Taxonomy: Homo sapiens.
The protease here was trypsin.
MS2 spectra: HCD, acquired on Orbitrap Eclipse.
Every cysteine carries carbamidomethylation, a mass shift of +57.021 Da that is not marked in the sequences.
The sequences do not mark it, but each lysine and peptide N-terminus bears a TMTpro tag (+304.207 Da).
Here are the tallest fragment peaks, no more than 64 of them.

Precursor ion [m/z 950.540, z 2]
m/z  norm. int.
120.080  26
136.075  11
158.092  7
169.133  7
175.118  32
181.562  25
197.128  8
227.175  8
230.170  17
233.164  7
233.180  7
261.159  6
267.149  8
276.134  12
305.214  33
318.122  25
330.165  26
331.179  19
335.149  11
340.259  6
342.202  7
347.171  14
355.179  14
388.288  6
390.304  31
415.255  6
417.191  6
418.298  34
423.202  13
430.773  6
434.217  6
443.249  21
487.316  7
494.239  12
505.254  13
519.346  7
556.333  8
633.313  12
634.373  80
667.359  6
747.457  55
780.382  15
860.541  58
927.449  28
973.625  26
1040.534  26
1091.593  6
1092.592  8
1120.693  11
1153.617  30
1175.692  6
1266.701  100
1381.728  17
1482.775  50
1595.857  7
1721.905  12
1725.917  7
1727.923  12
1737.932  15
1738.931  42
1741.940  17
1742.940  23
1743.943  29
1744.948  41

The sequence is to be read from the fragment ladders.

Precursor neutral mass is 1899.065 Da (m/z 950.540, charge state 2+).

The y series is read from the C-terminus and starts from water plus a proton (19.018):
y1 175.118: +156.100 = R
y2 335.149: +160.031 = C(+57.02)
y3 434.217: +99.068 = V
y4 505.254: +71.037 = A
y5 633.313: +128.059 = Q
y6 780.382: +147.069 = F
y7 927.449: +147.067 = F
y8 1040.534: +113.085 = L/I
y9 1153.617: +113.083 = L/I
y10 1266.701: +113.084 = L/I
y11 1381.728: +115.027 = D
y12 1482.775: +101.047 = T
The last y ion falls 417.30 short of MH+, which corresponds to L/I with the terminal +304.21

The b series is read from the N-terminus and starts from a proton (1.007):
b1 418.298: +417.291 = L/I with the terminal +304.21
b2 519.346: +101.048 = T
b3 634.373: +115.027 = D
b4 747.457: +113.084 = L/I
b5 860.541: +113.084 = L/I
b6 973.625: +113.084 = L/I
b7 1120.693: +147.068 = F

The peptide in the match is ITDIIIFFQAVCR, at 1899.061 Da by calculation. Caveat: nothing in these steps tells L from I.

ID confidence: secure
Peak annotations:
120.080 imm(F)
158.092 y1-NH3
175.118 y1
227.175 II internal
233.164 IF-CO internal
261.159 IF internal
276.134 FQ internal
305.214 tag ion
318.122 y2-NH3
330.165 TDI internal
335.149 y2
340.259 III internal
342.202 DII internal
347.171 FQA internal
390.304 a1
417.191 y3-NH3
418.298 b1
423.202 FFQ internal
434.217 y3
443.249 TDII internal
494.239 FFQA internal
505.254 y4
519.346 b2
633.313 y5
634.373 b3
747.457 b4
780.382 y6
860.541 b5
927.449 y7
973.625 b6
1040.534 y8
1120.693 b7
1153.617 y9
1266.701 y10
1381.728 y11
1482.775 y12